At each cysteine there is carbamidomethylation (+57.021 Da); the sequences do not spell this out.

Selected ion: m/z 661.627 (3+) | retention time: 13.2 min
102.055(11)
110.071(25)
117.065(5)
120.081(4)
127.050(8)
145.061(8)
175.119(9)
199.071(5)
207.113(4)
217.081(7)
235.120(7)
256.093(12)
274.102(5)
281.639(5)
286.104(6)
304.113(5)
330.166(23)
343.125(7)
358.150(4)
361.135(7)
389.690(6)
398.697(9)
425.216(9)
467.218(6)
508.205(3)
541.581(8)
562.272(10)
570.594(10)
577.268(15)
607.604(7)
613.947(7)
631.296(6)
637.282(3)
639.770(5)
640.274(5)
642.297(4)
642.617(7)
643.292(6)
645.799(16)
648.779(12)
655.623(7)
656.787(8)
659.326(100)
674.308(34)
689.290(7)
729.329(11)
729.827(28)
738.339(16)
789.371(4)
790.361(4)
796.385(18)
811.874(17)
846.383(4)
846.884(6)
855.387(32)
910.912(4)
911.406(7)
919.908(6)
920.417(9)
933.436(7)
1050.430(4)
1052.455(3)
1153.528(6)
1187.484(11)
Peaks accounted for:
y1+ +R 175.119
y3+ +SY 425.216
y4+ +H 562.272
y4++ 281.639
y5+ +P 659.326
y5++ 330.166
y6+ +H 796.385
y6++ 398.697
y7+ +H 933.436
y9+ +GY 1153.528
y9++ 577.268
y10++ +H 645.799
y11++ +G 674.308
y12++ +Q 738.339
y13++ +F 811.874
y14++ +S 855.387
y14+++ 570.594
y15++ +E 919.908
y16+++ +S 642.617
b2+ +GS 145.061
b3+ +E 274.102
b4+ +S 361.135
b5+ +F 508.205
b10+ 1050.430
b11+ +H 1187.484
y5-NH3+ 642.297
y6-H2O++ 389.690
y10-NH3++ 637.282
y12-H2O++ 729.329
y12-NH3++ 729.827
y14-H2O++ 846.383
y14-NH3++ 846.884
y15-H2O++ 910.912
y15-NH3++ 911.406
b2-H2O+ 127.050
b3-H2O+ 256.093
b4-H2O+ 343.125
a2+ 117.065
p-H2O+++ 655.623
internal-SE-H2O 199.071
internal-SE 217.081
internal-HP 235.120
internal-SES-H2O 286.104
internal-SES 304.113
internal-HGY 358.150
imm. E 102.055
imm. H 110.071
imm. F 120.081
y15++ 13C 920.417
Interpretation: GSESFQGHGYHHPHSYR
ID confidence: confident
Monoisotopic mass: 1981.8568 Da; Share of listed intensity explained: 86%; Bond coverage: 14 of 16; Measured neutral mass: 1981.859 Da; Residues the ladder does not order: G9-Y10, S15-Y16

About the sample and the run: Recorded for this sample: run type: standard. Peptide fragmentation: HCD. These are synthetic peptides, not a digest.